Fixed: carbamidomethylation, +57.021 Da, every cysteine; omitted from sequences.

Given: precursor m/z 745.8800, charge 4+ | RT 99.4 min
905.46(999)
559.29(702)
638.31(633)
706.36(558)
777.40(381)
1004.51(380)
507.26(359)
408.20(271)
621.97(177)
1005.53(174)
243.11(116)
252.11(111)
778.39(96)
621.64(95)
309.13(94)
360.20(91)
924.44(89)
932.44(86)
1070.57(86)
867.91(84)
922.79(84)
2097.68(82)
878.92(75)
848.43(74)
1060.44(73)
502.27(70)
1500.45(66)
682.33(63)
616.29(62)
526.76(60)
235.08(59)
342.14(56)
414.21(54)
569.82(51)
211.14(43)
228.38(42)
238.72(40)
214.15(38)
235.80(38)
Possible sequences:
* NHGVVMPDANKENTLNQLVGAAFGAAGQR isolated at M+1 85%
Monoisotopic mass: 2978.4781 Da | Organism: Homo sapiens | Order not shown by the fragments: N1-H2, P7-N16, G27-R29
Matched peaks: b2-NH3 235.08 | NQ internal 243.11 | b2 252.11 | b3 309.13 | y3 360.20 | b4 408.20 | y4-NH3 414.21 | y5 502.27 | b5 507.26 | y6 559.29 | b17+++ 621.64 | b6 638.31 | y7 706.36 | y8 777.40 | y9 848.43 | b16++ 867.91 | y10 905.46 | y11 1004.51

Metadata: The sample derives from Homo sapiens. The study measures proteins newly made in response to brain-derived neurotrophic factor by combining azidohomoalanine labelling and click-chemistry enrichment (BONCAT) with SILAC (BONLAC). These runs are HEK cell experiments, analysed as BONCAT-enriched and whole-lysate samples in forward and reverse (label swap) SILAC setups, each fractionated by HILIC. Sample details: material: cultured cells; fraction: HILIC fraction 13. Digestion enzyme: trypsin. Fragment ions were generated by HCD.